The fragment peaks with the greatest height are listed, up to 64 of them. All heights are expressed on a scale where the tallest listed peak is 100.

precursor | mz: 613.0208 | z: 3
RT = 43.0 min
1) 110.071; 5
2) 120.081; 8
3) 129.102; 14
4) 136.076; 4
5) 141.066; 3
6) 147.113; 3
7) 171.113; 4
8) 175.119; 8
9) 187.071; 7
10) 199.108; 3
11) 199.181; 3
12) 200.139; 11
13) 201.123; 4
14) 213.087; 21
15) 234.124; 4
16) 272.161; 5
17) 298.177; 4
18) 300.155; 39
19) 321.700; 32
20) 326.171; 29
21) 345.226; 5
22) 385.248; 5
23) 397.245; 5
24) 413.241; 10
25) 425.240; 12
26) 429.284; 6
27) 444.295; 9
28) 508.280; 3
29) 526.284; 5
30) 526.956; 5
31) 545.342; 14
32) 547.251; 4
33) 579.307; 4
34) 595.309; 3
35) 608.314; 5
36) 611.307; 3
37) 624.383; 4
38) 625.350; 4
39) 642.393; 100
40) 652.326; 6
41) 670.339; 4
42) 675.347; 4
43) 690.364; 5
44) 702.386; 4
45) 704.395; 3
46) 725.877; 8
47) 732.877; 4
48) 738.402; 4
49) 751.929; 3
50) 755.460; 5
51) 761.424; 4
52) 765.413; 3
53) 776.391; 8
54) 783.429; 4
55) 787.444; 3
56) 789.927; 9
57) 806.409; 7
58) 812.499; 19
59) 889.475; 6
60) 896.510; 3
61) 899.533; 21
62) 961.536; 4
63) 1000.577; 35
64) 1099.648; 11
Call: ADIIPDIVTSGLPTVAVR (0.99)
Molecular formula: C82H141N21O26
Precursor error: +2.7 ppm
Bond coverage: 12 of 17
From protein: Threonylcarbamoyl-AMP synthase (Amuc_0269, B2UMG3)
Taxon: Akkermansia muciniphila
Peak labels: 642.39 is y_6, 300.16 is b_3, 1000.58 is y_10, 321.70 is y_6++, 326.17 is IPD internal, 213.09 is PD internal, 899.53 is y_9, 812.50 is y_8, 545.34 is y_5, 425.24 is PDIV internal, 1099.65 is y_11, 413.24 is b_4, 444.30 is y_4, 175.12 is y_1, 187.07 is b_2, 345.23 is y_3, 272.16 is a_3, 526.28 is PDIVT internal, 201.12 is VT internal, 738.40 is b_7, 171.11 is GL internal, 298.18 is PTV internal, 624.38 is y_6-H2O, 199.11 is PT internal, 704.40 is y_14-NH3++

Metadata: The sample derives from Akkermansia muciniphila ATCC BAA-835. Sample details: strain: MucT (ATCC BAA-835); material: cells; medium: basal medium; treatment: vehicle control; time: 21 h. Proteins were subjected to digestion with trypsin. Fragmentation: HCD; instrument: Orbitrap Exploris 480.